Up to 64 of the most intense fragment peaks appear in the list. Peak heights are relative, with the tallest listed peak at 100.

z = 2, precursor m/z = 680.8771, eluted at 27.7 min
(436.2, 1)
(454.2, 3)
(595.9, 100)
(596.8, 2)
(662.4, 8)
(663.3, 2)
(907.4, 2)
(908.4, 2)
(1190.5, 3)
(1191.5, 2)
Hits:
1) VAPGQLELVSYGK (80%)
Precursor neutral mass: 1359.740 Da
Assignments: y11++ (595.9); y11 (1190.5); y4 (454.2); b9 (907.4); y11 13C (1191.5)

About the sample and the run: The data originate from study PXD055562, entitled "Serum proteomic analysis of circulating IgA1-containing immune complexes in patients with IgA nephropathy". Sample details: organism: Homo sapiens; material: blood serum; extract: polymeric IgA1 fraction. Proteolysis was carried out with trypsin. For these measurements the instrument was LTQ Orbitrap Velos. Fragment tolerance: 0.5 m/z.